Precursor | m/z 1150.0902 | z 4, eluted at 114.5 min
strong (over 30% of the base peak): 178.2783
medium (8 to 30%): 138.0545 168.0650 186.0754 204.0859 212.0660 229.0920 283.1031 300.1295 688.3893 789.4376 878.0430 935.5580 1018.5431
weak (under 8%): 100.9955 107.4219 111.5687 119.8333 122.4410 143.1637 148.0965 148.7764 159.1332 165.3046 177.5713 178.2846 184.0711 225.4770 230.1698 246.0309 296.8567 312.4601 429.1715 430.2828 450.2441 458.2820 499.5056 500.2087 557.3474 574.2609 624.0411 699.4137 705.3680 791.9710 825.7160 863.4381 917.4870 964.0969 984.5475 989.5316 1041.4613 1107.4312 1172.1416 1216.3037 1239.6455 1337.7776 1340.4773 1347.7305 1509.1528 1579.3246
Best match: NNAEVFYLAGLTFLTNANADDTQEDDK(tmt)PC(cam)K(tmt)EILRPR 90%
Modified residues: a TMT 6/10/11-plex tag on K27, carbamidomethylation on C29 and a TMT 6/10/11-plex tag on K30
Precursor error: -0.2 ppm
Share of listed intensity explained: 27%
Bond coverage: 9 of 35
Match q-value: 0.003
Order taken from the database: V5-L8, A9-F13, L14-D21, T22-D25, P28-R36
Peak identities: y9++ = 699.4137 | y10++ +K(tmt) = 878.0430 | y11++ +D = 935.5580 | y11+++ = 624.0411 | y15++ = 1172.1416 | y23++ = 1579.3246 | y28+++ = 1216.3037 | b2 +NN = 229.0920 | b3 +A = 300.1295 | b4 +E = 429.1715 | y12-NH3++ = 984.5475 | b2-NH3 = 212.0660 | b3-NH3 = 283.1031 | whole tag = 230.1698

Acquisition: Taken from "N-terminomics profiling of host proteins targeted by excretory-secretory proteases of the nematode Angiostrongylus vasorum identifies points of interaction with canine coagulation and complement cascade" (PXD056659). Organisms in this study: Canis lupus familiaris and Angiostrongylus vasorum. Recorded for this sample: material: serum; health: healthy; tmt channels: Angiostrongylus vasorum ESP-treated and PBS control, 5 dogs each; extract: post-polymer N-terminal peptides (TAILS). Protease: trypsin. Spectra were recorded on Orbitrap Fusion Lumos using HCD fragmentation.